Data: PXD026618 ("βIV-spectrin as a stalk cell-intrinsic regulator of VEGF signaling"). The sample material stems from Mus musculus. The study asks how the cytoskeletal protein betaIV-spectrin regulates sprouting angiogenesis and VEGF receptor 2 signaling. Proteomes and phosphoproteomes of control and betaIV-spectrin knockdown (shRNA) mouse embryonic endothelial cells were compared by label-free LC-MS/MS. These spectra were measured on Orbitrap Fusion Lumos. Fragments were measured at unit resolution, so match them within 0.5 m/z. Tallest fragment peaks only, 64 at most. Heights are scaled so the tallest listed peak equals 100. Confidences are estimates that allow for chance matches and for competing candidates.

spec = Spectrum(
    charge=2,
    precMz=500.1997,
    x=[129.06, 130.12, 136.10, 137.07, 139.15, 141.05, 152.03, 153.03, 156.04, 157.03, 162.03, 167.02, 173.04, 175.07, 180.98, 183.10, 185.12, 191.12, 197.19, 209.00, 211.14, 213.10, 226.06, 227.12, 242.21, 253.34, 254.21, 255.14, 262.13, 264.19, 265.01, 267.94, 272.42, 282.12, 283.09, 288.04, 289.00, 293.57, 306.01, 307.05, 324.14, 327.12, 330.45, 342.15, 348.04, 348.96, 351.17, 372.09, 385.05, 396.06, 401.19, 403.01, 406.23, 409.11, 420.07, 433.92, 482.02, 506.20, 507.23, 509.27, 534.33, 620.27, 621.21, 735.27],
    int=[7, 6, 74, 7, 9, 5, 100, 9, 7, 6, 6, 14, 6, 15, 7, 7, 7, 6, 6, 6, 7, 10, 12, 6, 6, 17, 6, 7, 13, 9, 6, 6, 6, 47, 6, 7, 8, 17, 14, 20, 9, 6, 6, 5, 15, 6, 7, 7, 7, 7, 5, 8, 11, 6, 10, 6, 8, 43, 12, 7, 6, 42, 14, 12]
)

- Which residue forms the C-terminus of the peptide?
  Arginine, symbol R.

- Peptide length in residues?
  Length: 8 residues.

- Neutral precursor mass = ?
  The neutral mass is 998.385 Da, from (m/z − 1.00728) × 2.

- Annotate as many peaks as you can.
  y1 175.07; y2 262.13; y3 409.11; y4 506.20; y5 620.27; y6 735.27; b2-H3PO4 167.02; b3-H3PO4 282.12; b4-H3PO4 396.06; y4 13C 507.23; y5 13C 621.21

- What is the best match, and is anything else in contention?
  S[Phospho]PDNPFSR (confidence 99%)

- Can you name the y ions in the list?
  y1, y2, y3, y4, y5 and y6.